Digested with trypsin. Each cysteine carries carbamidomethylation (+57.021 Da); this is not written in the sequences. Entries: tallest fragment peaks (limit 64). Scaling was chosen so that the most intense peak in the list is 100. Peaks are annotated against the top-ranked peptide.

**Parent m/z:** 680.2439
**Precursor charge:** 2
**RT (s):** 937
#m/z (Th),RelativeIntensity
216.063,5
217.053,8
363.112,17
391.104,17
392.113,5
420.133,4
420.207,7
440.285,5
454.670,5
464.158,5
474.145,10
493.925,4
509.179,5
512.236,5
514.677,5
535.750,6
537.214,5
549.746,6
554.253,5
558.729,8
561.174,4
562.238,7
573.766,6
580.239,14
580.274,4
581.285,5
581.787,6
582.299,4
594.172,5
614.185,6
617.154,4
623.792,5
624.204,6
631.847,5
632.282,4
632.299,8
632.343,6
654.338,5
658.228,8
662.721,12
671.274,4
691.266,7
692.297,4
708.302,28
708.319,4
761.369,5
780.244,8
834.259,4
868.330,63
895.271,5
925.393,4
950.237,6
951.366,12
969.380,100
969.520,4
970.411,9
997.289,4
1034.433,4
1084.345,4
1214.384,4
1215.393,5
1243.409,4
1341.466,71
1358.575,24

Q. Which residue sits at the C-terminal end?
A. Residue: lysine (K).

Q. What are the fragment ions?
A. 420.207 y4+, 580.239 y5+ +C, 708.302 y6+ +Q, 868.330 y7+ +C, 969.380 y8+ +T, 558.729 y9++ +F, 391.104 b2+ +Y(ph)F, 780.244 b5+ +TCQ, 997.289 b7+ +CG, 1084.345 b8+ +S, 562.238 y5-H2O+, 691.266 y6-NH3+, 951.366 y8-H2O+, 474.145 b3-H2O+, 363.112 a2+, 464.158 a3+, 537.214 internal FTCQ

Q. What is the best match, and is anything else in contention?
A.
1) Y(ph)FTCQCGSEK (confidence 0.99)